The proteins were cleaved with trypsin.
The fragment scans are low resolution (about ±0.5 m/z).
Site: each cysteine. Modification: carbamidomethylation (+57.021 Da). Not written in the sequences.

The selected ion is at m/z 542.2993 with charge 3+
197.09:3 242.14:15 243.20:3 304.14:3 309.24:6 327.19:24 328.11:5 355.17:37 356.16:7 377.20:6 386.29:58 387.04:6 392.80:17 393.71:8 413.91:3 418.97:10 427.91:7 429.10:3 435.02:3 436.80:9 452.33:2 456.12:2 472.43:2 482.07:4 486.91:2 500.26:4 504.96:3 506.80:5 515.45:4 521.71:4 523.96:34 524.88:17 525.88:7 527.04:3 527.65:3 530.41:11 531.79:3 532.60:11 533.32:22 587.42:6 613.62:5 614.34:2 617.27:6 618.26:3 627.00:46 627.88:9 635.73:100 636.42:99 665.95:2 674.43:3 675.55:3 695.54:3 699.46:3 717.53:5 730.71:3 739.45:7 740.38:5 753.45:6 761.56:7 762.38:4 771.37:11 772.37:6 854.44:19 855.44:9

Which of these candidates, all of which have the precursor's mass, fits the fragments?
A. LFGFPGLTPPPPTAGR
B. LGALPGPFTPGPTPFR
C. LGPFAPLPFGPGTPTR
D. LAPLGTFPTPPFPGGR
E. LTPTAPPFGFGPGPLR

B
Tally of matched b and y ions: 2 for A, 14 for B, 2 for C, 4 for D and 0 for E.

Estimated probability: 99%
Assigned peaks: 617.27 [y(5)], 771.37 [y(7) +PG], 386.29 [y(7)^2], 436.80 [y(8)^2 +T], 587.42 [y(11)^2 +GPF], 635.73 [y(12)^2 +P], 242.14 [b(3) +LGA], 355.17 [b(4) +L], 452.33 [b(5) +P], 854.44 [b(9)], 627.00 [y(12)-H2O^2], 418.97 [b(9)-H2O^2], 327.19 [a(4)], 356.16 [b(4) M+1], 618.26 [y(5) M+1], 772.37 [y(7) M+1], 855.44 [b(9) M+1]